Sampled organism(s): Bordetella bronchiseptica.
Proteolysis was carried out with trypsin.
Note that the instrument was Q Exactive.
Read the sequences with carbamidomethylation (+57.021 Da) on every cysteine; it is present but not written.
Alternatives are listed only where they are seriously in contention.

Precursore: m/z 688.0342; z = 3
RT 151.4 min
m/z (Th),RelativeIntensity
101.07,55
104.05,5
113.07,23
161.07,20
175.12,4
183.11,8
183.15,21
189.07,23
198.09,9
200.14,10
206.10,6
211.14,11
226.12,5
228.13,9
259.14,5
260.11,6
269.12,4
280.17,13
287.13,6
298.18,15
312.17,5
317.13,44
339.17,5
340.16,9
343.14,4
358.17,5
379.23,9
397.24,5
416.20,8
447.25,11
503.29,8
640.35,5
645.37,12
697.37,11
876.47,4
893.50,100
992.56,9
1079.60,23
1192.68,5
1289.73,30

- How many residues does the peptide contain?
  22 amino acid residues.

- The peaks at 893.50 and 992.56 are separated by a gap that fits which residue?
  A gap of 99.06 fits valine (V), residue mass 99.07.

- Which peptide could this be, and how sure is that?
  {"GMQVAGTGAPISVPVGHGTLGR": "confident, 99%"}

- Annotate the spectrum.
  y1+ = 175.12 | y5+ = 503.29 | y6+ = 640.35 | y7+ = 697.37 | y9+ = 893.50 | y9++ = 447.25 | y10+ = 992.56 | y11+ = 1079.60 | y12+ = 1192.68 | y13+ = 1289.73 | y13++ = 645.37 | b2+ = 189.07 | b3+ = 317.13 | b4+ = 416.20 | y6-NH3++ = 312.17 | y9-NH3+ = 876.47 | a2+ = 161.07 | internal PI-CO = 183.15 | internal QV-CO = 200.14 | internal PI = 211.14 | internal GAP = 226.12 | internal QV = 228.13 | internal MQ = 260.11 | internal PIS-H2O = 280.17 | internal AGTG = 287.13 | internal PIS = 298.18 | internal PISV = 397.24 | immonium Q = 101.07 | immonium M = 104.05